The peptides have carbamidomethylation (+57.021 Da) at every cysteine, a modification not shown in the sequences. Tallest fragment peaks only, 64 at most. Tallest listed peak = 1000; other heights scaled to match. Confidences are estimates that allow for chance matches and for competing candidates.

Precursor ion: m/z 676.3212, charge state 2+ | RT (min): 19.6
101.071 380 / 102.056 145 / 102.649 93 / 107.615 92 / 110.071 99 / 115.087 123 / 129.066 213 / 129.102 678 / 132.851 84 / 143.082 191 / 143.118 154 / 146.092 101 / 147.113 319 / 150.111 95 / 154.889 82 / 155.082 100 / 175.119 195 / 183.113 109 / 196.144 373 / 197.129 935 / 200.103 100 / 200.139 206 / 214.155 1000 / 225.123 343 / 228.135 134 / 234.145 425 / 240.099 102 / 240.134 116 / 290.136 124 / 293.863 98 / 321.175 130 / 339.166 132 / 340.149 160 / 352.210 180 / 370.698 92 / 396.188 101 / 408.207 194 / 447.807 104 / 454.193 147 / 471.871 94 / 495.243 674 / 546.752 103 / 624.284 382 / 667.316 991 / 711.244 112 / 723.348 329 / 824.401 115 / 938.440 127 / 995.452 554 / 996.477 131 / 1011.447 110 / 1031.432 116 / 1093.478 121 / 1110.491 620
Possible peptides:
  QLDGGGTVESSSSK (99%)
Modifications: none | Molecular formula: C53H90N16O25 | Monoisotopic mass: 1350.6263 Da | Explained intensity: 63% | Cleavages seen: 11 of 13 | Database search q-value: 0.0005 | From protein: Uncharacterized protein (D9Q98_009165, A0A9D4YX51) | Precursor neutral mass: 1350.628 Da | Residues the ladder does not order: Q1-L2
Identified fragments: a2 = 214.155, precursor-H2O(2+) = 667.316, y1-H2O = 129.102, y5 = 495.243, y12 = 1110.491, y11 = 995.452, y2 = 234.145, y6 = 624.284, a1 = 101.071, b2-NH3 = 225.123, y7 = 723.348, y1 = 147.113, y4 = 408.207, b3-NH3 = 340.149, b5-NH3 = 454.193, imm(E) = 102.056, b3-H2O = 339.166, y3 = 321.175, y10 = 938.440, y12-NH3 = 1093.478, y8 = 824.401, y12-H2O(2+) = 546.752, b4-H2O = 396.188

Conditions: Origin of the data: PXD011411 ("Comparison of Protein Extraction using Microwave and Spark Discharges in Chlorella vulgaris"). Source organism: Chlorella vulgaris. Enzyme: trypsin. The peptide ions were fragmented by HCD; the mass spectrometer was Q Exactive.